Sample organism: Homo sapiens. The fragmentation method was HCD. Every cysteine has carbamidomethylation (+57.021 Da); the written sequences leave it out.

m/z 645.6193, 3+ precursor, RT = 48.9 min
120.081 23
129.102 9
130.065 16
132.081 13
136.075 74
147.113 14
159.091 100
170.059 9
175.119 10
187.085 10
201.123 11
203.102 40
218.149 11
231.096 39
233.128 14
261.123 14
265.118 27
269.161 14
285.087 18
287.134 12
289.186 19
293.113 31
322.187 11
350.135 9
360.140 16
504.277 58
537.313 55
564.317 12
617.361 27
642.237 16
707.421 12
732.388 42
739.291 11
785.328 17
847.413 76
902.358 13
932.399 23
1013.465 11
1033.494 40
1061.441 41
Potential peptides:
1. YEFDSPYWDDISQAAK, probability 99%
Chemical formula: C89H119N19O30
Calculated monoisotopic mass: 1933.8370 Da
Error: -0.5 ppm
Explained intensity: 64%
Protein: CaM kinase-like vesicle-associated protein (CAMKV, Q8NCB2)
Organism: Homo sapiens
Precursor neutral mass: 1933.836 Da
Peaks accounted for:
imm F	120.081
y1-H2O	129.102
imm Y	136.075
y1	147.113
imm W	159.091
y2-NH3	201.123
y2	218.149
internal-PY-CO	233.128
internal-PY	261.123
a2	265.118
internal-SQA	287.134
y3	289.186
b2	293.113
internal-FDS	350.135
y5	504.277
y6	617.361
b5	642.237
y7	732.388
b6	739.291
y8	847.413
b7	902.358
y9	1033.494